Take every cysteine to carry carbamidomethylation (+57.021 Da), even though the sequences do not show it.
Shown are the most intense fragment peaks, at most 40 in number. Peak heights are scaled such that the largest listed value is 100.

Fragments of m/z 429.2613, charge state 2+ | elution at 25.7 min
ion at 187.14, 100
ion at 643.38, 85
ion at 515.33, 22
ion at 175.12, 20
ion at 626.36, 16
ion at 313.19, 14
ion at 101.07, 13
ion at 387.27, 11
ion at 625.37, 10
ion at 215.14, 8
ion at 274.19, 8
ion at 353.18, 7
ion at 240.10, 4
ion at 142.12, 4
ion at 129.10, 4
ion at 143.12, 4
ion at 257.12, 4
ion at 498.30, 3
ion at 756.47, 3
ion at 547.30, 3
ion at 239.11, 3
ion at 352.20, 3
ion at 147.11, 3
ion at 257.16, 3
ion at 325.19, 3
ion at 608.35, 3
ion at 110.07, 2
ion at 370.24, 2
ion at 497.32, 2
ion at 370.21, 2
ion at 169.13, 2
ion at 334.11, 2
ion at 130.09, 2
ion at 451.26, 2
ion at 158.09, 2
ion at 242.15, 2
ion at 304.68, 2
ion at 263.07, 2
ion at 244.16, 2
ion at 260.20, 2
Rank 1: TIQQLVR - 99%
PTMs: none; Elemental formula: C37H68N12O11; Precursor error: -5.8 ppm; Backbone bonds with an ion: 6 of 6; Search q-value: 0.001; Neutral mass: 856.508 Da; Specificity: one end was not made by the enzyme
Peak annotations:
187.14 → a2
643.38 → y5
515.33 → y4
175.12 → y1
626.36 → y5-NH3
101.07 → Q immonium
387.27 → y3
215.14 → b2
274.19 → y2
257.12 → internal QQ
498.30 → y4-NH3
756.47 → y6
257.16 → y2-NH3
325.19 → b3-H2O
370.24 → y3-NH3
497.32 → y4-H2O
370.21 → internal IQQ
158.09 → y1-NH3
242.15 → internal IQ

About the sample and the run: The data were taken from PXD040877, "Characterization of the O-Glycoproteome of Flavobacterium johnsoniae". The sample analysed here came from Flavobacterium johnsoniae UW101. Sample details: strain: UW101; material: soluble fraction; extract: SDS-PAGE gel bands, trypsin digest. Proteolytic enzyme: trypsin. The peptides were measured on Orbitrap Fusion Lumos.